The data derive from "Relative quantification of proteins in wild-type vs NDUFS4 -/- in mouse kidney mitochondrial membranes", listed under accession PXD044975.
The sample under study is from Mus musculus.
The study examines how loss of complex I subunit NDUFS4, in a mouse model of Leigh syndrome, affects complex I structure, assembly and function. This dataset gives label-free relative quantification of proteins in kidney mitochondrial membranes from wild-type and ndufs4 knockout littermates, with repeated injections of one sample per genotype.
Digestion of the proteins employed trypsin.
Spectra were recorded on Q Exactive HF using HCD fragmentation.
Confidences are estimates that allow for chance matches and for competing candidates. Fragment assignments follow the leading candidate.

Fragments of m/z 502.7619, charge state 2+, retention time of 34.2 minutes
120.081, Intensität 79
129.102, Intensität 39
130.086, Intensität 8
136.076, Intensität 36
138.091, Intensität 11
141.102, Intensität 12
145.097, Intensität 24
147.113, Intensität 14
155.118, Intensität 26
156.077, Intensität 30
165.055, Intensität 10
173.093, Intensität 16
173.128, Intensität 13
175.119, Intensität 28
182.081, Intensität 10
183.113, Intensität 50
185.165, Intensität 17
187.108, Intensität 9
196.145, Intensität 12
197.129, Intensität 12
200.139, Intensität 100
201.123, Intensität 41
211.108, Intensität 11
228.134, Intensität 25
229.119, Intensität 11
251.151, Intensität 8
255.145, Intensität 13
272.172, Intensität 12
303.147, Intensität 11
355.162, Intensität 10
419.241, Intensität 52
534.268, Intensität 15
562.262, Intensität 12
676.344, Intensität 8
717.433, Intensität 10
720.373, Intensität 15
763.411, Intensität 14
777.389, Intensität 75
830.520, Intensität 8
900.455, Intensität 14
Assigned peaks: y1 +R = 175.119, y2 +P = 272.172, y3 +F = 419.241, y4 +D = 534.268, y6 +SV = 720.373, y7 +G = 777.389, b2 +NL = 228.134, y2-NH3 = 255.145, b2-NH3 = 211.108, b4-NH3 = 355.162, a2 = 200.139, internal SV = 187.108, imm. F = 120.081
Candidate: NLGSVDFPR 0.99
PTMs: none
Share of listed intensity explained: 48%
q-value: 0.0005
Order not shown by the fragments: N1-L2, S4-V5